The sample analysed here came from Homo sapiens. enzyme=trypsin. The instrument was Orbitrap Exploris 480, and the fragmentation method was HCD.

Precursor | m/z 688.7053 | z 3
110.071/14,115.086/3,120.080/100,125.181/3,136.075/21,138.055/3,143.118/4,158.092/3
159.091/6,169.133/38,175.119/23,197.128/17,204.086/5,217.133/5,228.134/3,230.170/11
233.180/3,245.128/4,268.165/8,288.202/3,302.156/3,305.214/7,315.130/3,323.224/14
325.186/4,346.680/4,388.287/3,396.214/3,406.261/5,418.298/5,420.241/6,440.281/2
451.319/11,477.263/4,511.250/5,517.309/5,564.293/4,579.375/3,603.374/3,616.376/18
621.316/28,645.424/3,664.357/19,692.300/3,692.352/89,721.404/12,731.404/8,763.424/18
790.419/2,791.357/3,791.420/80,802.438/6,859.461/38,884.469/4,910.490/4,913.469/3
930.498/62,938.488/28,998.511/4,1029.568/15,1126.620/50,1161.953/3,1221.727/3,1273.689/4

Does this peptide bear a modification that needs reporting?
Yes. Modification entry: a TMTpro tag on the N-terminus and deamidation on N1.

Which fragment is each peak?
immonium F = 120.080; y1-NH3 = 158.092; internal-PV-CO = 169.133; y1 = 175.119; internal-PV = 197.128; internal-FP-CO = 217.133; internal-VQ = 228.134; internal-FP = 245.128; internal-PVA = 268.165; y2 = 288.202; tag ion = 305.214; internal-AGAD = 315.130; internal-PVAG = 325.186; b1 = 420.241; b2 = 477.263; internal-PVAGAD = 511.250; y4 = 517.309; b3 = 564.293; y5 = 616.376; b4 = 621.316; a5 = 664.357; b5 = 692.352; y6 = 731.404; a6 = 763.424; b6 = 791.420; y7 = 802.438; y8 = 859.461; a7 = 910.490; y9-NH3 = 913.469; y9 = 930.498; b7 = 938.488; y10 = 1029.568; y11 = 1126.620; y12 = 1273.689

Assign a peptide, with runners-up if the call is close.
(tmtpro)-N(deam)GSGAVFPVAGADVQTLR, firm

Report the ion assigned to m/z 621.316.
m/z 621.316 is assigned as b4, that is, the first 4 residues (NGSG), charge 1+.